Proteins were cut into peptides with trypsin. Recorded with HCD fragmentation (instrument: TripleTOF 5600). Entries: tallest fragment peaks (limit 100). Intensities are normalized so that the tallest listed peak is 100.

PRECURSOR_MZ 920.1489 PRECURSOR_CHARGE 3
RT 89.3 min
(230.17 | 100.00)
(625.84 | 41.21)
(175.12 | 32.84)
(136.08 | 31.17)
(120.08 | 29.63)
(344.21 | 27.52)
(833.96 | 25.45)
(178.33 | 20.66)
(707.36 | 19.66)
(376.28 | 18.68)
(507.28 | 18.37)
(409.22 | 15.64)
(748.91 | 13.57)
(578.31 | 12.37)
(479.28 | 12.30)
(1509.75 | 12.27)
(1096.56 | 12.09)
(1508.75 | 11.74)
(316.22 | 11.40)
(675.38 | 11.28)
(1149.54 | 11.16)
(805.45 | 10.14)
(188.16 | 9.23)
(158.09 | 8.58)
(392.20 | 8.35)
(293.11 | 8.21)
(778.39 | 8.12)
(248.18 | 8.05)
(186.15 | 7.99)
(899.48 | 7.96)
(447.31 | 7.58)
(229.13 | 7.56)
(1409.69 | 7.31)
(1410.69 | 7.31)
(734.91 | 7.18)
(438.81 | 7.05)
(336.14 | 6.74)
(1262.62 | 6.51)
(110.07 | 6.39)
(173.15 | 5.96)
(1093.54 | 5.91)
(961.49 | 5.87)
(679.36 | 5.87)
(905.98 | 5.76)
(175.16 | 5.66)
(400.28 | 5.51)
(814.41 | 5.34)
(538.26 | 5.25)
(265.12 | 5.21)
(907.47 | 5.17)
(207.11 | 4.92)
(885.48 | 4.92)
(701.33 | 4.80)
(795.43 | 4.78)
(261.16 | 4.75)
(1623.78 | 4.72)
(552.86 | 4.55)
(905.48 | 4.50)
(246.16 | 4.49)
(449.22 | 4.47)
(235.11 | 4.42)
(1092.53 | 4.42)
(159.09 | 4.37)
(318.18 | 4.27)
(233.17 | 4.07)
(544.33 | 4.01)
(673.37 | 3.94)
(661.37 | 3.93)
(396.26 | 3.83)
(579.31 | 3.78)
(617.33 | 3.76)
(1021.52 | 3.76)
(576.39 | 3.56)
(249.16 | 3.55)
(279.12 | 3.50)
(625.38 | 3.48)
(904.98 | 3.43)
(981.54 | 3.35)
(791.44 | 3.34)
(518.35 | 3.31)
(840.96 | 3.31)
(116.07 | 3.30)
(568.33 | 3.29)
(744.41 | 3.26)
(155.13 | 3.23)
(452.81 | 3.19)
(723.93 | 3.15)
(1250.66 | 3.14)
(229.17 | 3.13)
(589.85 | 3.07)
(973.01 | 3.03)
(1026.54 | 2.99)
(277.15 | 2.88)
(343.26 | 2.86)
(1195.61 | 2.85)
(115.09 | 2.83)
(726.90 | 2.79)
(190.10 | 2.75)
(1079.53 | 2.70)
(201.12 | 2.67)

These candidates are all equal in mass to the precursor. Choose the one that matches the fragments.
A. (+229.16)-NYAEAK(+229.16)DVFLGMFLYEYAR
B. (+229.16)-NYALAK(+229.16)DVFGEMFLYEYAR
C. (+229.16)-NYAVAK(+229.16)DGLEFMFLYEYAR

Answer: A
Matches (b and y ions) = 27 for A, 14 for B and 14 for C.

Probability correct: 99%
Peak identities: 120.08 -> Imm-F, 136.08 -> Imm-Y, 158.09 -> y1-NH3, 175.12 -> y1, 207.11 -> int. YA-CO, 229.13 -> y2-NH3, 230.17 -> cleaved tag, 233.17 -> int. FL-CO, 235.11 -> int. YA, 246.16 -> y2, 249.16 -> int. LY-CO, 261.16 -> int. FL, 265.12 -> int. YE-CO, 277.15 -> int. LY, 279.12 -> int. MF, 293.11 -> int. YE, 316.22 -> a1, 318.18 -> int. FLG, 336.14 -> int. GMF, 344.21 -> b1, 392.20 -> y3-NH3, 409.22 -> y3, 449.22 -> int. FLGM, 479.28 -> a2, 507.28 -> b2, 538.26 -> y4, 544.33 -> int. AK(+229.16)D, 568.33 -> b6^2, 578.31 -> b3, 617.33 -> b7-NH3^2, 625.84 -> b7^2, 673.37 -> int. EAK(+229.16)D, 675.38 -> b8^2, 679.36 -> a4, 701.33 -> y5, 707.36 -> b4, 748.91 -> b9^2, 778.39 -> b5, 805.45 -> b10^2, 814.41 -> y6, 833.96 -> b11^2, 899.48 -> b12^2, 961.49 -> y7, 973.01 -> b13^2, 1026.54 -> y15^2, 1092.53 -> y8, 1093.54 -> y8+i, 1149.54 -> y9, 1262.62 -> y10, 1409.69 -> y11, 1410.69 -> y11+i, 1508.75 -> y12, 1509.75 -> y12+i, 1623.78 -> y13